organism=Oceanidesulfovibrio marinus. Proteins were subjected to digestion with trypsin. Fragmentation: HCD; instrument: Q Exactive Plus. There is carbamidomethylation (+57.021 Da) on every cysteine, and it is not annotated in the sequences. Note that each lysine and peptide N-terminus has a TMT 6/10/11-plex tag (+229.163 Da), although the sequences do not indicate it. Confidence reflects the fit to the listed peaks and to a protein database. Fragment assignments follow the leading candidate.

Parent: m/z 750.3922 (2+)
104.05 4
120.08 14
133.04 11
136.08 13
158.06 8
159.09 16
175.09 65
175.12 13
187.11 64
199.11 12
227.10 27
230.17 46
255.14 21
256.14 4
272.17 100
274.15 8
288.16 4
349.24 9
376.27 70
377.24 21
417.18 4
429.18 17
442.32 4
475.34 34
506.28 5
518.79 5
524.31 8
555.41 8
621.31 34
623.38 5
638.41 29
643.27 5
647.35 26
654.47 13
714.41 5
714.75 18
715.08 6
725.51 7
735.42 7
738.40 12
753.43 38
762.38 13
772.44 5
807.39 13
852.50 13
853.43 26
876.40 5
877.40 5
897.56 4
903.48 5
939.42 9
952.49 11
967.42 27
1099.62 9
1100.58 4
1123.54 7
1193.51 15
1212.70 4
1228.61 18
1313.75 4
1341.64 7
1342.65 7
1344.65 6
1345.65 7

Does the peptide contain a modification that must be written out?
No modification to report.

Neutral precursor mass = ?
1498.770 Da, obtained as 2 × (m/z − 1.00728).

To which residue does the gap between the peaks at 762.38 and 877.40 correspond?
The residue matching the gap of 115.02 is aspartate (D), residue mass 115.03.

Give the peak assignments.
y1 175.12, y2 272.17, y5 647.35, y6 762.38, y7 877.40, y9 1123.54, b1 377.24, b2 524.31, b3 623.38, b4 738.40, b5 853.43, b6 952.49, b8 1228.61, y2-NH3 255.14, a1 349.24, Imm-F 120.08, cleaved tag 230.17

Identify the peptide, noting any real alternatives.
FFVDDVFEPR
Match probability: 0.99

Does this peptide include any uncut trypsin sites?
No site was missed.

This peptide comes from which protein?
Ribosomal RNA large subunit methyltransferase E (rlmE, A0A6P1ZIQ4), residues 83 to 92.